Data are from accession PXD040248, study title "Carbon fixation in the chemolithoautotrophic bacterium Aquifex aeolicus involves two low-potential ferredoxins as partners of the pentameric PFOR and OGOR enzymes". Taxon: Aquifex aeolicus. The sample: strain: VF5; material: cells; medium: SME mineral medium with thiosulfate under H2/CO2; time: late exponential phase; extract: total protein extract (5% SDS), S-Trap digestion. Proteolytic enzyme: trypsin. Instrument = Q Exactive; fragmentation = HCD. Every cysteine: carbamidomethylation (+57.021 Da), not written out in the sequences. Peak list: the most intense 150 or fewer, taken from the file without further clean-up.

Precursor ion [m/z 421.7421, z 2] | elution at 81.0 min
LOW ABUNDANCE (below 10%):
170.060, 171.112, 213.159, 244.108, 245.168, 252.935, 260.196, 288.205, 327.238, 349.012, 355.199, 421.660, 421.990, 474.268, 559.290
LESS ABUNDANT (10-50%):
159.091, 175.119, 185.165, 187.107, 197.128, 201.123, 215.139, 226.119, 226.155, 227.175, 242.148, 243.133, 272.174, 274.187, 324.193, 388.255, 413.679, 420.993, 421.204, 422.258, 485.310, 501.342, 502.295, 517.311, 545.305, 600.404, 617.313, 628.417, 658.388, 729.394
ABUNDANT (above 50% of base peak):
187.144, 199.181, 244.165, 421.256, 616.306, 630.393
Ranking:
  LLGWEPK	fairly high, 95%
Calculated mass: 841.4698 Da; Error: -0.2 ppm; Explained intensity: 36%; Bonds covered: 4 of 6; Protein match: Nucleotide sugar epimerase (nse, O67354); Protein positions: 289-295; Taxon: Aquifex aeolicus; Neutral mass: 841.470 Da
Assignments:
- imm(W), 159.091
- a2, 199.181
- y2-H2O, 226.155
- b2, 227.175
- y2, 244.165
- y2 iso1, 245.168
- y3-H2O, 355.199
- y4, 559.290
- y5, 616.306
- y5 iso1, 617.313
- y6, 729.394